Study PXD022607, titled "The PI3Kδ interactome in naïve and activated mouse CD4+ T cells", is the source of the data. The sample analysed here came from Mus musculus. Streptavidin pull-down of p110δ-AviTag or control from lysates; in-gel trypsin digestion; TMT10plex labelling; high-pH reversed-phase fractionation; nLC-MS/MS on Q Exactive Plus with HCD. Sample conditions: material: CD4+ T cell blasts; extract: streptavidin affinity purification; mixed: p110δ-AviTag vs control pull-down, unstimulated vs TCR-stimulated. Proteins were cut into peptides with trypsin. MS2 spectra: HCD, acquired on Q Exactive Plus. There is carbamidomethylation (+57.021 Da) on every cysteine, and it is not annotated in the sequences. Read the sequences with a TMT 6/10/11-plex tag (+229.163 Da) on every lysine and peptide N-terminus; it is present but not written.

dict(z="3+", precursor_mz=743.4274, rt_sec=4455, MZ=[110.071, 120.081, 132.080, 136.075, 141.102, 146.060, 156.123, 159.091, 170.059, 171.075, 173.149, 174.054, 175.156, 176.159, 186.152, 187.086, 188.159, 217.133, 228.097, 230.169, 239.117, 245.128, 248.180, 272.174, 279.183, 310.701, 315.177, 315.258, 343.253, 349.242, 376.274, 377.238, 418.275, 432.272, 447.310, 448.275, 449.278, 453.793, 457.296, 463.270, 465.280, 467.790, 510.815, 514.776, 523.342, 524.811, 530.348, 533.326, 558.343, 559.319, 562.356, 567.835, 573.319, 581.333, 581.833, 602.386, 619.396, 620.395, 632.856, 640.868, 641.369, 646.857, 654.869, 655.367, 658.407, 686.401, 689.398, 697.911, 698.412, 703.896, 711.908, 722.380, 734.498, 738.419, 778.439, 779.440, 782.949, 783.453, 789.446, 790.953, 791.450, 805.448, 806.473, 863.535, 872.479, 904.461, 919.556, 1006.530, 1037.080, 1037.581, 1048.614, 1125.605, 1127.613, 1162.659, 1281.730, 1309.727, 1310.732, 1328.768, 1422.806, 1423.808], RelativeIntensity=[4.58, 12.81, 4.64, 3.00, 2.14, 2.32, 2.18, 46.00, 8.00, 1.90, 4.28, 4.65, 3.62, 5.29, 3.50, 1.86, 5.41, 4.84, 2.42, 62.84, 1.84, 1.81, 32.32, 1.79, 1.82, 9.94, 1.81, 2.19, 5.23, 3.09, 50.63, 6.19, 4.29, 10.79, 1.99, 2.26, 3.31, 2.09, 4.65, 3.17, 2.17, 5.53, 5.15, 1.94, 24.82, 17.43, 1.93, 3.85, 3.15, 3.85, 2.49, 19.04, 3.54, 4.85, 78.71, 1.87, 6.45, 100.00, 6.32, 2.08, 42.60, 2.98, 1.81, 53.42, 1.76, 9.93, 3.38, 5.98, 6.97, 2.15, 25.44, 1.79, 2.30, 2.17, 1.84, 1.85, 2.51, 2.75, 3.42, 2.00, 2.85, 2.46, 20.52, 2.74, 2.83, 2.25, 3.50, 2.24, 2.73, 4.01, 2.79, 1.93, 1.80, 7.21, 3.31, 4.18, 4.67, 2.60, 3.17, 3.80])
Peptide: FKEANNFLWPFK
Estimated confidence: 99%
Monoisotopic mass: 2227.2762 Da
Cleavages seen: 11 of 11
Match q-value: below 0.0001
Source protein: Large ribosomal subunit protein uL30 (Rpl7, P14148)
Protein positions: 223-234
Neutral mass: 2227.260 Da
Ion assignments: 120.08: imm(F); 159.09: imm(W); 217.13: int PF-CO; 230.17: cleaved tag; 245.13: int PF; 310.70: y3++; 349.24: a1; 376.27: y1; 377.24: b1; 432.27: b3++; 467.79: b4++; 523.34: y2; 524.81: b5++; 558.34: int KEA; 573.32: b6-NH3++; 581.83: b6++; 602.39: y3-H2O; 620.40: y3; 646.86: b7-NH3++; 655.37: b7++; 711.91: b8++; 734.50: b2; 789.45: y4-NH3; 806.47: y4; 863.54: b3; 919.56: y5; 1048.61: b5; 1162.66: b6; 1281.73: a7; 1309.73: b7; 1310.73: b7 M+1; 1422.81: b8; 1423.81: b8 M+1